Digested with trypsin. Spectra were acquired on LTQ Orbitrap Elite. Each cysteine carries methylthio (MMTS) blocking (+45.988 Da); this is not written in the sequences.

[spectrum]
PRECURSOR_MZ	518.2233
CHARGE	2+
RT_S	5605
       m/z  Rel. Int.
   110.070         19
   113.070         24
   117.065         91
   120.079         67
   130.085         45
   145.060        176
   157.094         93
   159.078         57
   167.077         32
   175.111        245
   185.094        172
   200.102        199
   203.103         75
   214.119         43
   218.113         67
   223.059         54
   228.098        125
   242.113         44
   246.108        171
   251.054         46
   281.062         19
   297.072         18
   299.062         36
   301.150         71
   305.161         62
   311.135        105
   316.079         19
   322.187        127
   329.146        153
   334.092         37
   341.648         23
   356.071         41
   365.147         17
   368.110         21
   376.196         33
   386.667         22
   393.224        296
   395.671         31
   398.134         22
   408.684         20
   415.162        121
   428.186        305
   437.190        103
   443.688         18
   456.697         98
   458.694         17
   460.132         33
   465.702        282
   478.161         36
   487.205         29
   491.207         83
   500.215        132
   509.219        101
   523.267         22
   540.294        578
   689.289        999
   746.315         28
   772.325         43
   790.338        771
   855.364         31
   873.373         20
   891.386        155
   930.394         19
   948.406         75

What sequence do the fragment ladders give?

The precursor appears at m/z 518.2233 with charge 2+; its neutral mass is 1034.432 Da.

Take water plus a proton (19.018) as the start and read the y series from the C-terminus:
y2 322.187: +303.169 = a mass that would fit F + R
y3 393.224: +71.037 = A
y4 540.294: +147.070 = F
y5 689.289: +148.995 = C(+45.99)
y6 790.338: +101.049 = T
y7 891.386: +101.048 = T
y8 948.406: +57.020 = G
Step from the last y ion to MH+: 87.03 = S

Reading the b ions from the N-terminus, with a proton (1.007) as the start:
b2 145.060: +144.053 = a mass that would fit G + S
b3 246.108: +101.048 = T

That gives SGTTCFA[gap 303.169]; these steps do not settle the rest.

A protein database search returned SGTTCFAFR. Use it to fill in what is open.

Gap 303.169 -> FR (303.170)
Total: 1034.431 Da calculated, 1034.432 Da from the precursor.

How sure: 99%
Fragment assignments:
* 689.29 = y5
* 790.34 = y6
* 540.29 = y4
* 393.22 = y3
* 465.70 = y8-H2O(2+)
* 145.06 = b2
* 185.09 = int(TT-H2O)
* 246.11 = b3
* 891.39 = y7
* 329.15 = b4-H2O
* 322.19 = y2
* 228.10 = b3-H2O
* 437.19 = y7-H2O(2+)
* 509.22 = p-H2O(2+)
* 117.07 = a2
* 948.41 = y8
* 203.10 = int(TT)
* 120.08 = imm. F
* 218.11 = a3
* 305.16 = y2-NH3
* 159.08 = int(GT)
* 223.06 = int(TC-CO)
* 251.05 = int(TC)
* 772.33 = y6-H2O
* 376.20 = y3-NH3
* 395.67 = y6(2+)
* 523.27 = y4-NH3
* 386.67 = y6-H2O(2+)
* 368.11 = int(CFA)
* 873.37 = y7-H2O
* 930.39 = y8-H2O
* 297.07 = int(CF)